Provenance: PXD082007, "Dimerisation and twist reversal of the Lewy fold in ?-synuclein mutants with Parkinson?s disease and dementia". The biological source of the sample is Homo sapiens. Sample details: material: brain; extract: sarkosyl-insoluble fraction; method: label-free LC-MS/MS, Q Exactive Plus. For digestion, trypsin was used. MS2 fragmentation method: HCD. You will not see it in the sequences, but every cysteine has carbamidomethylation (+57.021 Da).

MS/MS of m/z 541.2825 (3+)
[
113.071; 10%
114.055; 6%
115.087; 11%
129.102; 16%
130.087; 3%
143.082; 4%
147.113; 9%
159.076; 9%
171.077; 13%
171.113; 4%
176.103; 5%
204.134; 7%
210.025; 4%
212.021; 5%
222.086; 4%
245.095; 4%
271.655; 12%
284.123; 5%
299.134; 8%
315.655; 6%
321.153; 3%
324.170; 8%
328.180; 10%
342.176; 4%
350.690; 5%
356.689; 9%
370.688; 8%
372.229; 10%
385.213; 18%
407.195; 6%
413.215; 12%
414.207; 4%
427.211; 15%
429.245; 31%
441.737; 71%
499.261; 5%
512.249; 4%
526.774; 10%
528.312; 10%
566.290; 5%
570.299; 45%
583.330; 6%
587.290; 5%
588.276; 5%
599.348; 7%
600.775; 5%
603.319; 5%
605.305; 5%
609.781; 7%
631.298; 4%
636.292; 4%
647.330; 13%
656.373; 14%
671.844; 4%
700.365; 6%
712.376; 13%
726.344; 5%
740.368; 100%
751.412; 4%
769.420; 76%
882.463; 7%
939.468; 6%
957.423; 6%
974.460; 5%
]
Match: AGERGVP[+15.9949]GP[+15.9949]P[+15.9949]GAVGPAGK (confidence 90%)
Calculated mass: 1620.8220 Da
Error: +2.3 ppm
Share of listed intensity explained: 67%
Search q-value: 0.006
Protein: Collagen alpha-1(I) chain (COL1A1, P02452)
Residues: 595-612
Protein's organism: Homo sapiens
Measured neutral mass: 1620.826 Da
Order taken from the database: A1-R4, G5-V6, G14-A16
Annotated peaks: 147.113 (y1 +K), 204.134 (y2 +G), 429.245 (y5 +GPA), 528.312 (y6 +V), 599.348 (y7 +A), 656.373 (y8 +G), 769.420 (y9 +P[+15.9949]), 385.213 (y9 2+), 882.463 (y10 +P[+15.9949]), 441.737 (y10 2+), 526.774 (y12 2+ +P[+15.9949]G), 414.207 (b4), 570.299 (b6 +GV), 342.176 (b7 2+ +P[+15.9949]), 740.368 (b8 +G), 370.688 (b8 2+), 427.211 (b9 2+ +P[+15.9949]), 512.249 (b11 2+ +P[+15.9949]G), 129.102 (y1-H2O), 130.087 (y1-NH3), 712.376 (a8), 143.082 (internal P[+15.9949]G-CO), 171.077 (internal P[+15.9949]G), 171.113 (internal AV), 284.123 (internal P[+15.9949]GP[+15.9949])